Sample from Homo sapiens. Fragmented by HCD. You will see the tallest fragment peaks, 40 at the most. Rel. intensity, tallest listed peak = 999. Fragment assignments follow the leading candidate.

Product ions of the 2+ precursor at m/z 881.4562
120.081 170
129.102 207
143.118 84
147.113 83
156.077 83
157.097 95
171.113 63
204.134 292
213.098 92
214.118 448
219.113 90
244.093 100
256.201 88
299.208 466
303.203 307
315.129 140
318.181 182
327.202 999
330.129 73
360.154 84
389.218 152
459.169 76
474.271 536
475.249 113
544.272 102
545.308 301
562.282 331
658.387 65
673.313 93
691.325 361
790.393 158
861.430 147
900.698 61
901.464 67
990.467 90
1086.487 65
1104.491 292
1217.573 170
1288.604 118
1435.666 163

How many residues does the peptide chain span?
It contains 17 residues.

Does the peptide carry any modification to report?
Modified: yes (carbamylation on the N-terminus).

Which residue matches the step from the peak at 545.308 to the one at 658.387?
The spacing of 113.079 matches leucine or isoleucine (L/I), whose residue mass is 113.084.

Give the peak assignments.
147.113 (y1) | 204.134 (y2) | 303.203 (y3) | 475.249 (y5) | 562.282 (y6) | 691.325 (y7) | 790.393 (y8) | 861.430 (y9) | 990.467 (y10) | 157.097 (b1) | 214.118 (b2) | 327.202 (b3) | 474.271 (b4) | 545.308 (b5) | 658.387 (b6) | 544.272 (y6-H2O) | 673.313 (y7-H2O) | 129.102 (a1) | 299.208 (a3) | 143.118 (int. GI-CO) | 171.113 (int. GI) | 219.113 (int. FA) | 244.093 (int. NE) | 315.129 (int. NEA) | 318.181 (int. GIF) | 389.218 (int. GIFA) | 120.081 (imm. F)

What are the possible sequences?
(+43.01)-LGIFAINEAVESGDVGK
How sure: 0.99

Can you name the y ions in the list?
y1, y2, y3, y5, y6, y7, y8, y9 and y10.

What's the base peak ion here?
m/z 327.202 is b3: the first 3 residues (LGI), charge 1+.

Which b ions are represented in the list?
b1, b2, b3, b4, b5 and b6.